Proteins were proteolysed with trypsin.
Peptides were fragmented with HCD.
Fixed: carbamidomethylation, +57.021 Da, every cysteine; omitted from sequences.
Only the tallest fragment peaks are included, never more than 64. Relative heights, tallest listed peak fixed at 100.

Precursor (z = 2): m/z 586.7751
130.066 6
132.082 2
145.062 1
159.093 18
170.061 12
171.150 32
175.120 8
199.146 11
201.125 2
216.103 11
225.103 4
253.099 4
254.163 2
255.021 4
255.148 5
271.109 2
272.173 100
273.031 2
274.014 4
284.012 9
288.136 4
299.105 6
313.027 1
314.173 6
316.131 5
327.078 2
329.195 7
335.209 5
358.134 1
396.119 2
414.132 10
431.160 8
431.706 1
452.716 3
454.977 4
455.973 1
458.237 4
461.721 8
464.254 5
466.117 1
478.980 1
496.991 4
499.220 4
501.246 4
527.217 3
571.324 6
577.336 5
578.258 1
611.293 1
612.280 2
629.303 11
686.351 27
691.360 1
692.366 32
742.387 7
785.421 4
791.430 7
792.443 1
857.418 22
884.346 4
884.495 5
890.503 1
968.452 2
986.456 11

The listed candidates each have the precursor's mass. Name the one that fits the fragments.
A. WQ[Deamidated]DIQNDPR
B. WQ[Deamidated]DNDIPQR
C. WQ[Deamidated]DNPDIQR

The answer is A. Matches among the b and y ions: 9 for A, 6 for B and 6 for C.

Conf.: 99%
Fragment assignments: 159.093 (immonium W); 175.120 (y1); 254.163 (y2-H2O); 255.148 (y2-NH3); 272.173 (y2); 288.136 (a2); 299.105 (b2-NH3); 316.131 (b2); 414.132 (b3-NH3); 431.160 (b3); 501.246 (y4); 527.217 (b4-NH3); 578.258 (precursor-NH3 2+); 611.293 (y5-H2O); 612.280 (y5-NH3); 629.303 (y5); 742.387 (y6); 857.418 (y7); 884.346 (b7-NH3); 968.452 (y8-H2O); 986.456 (y8)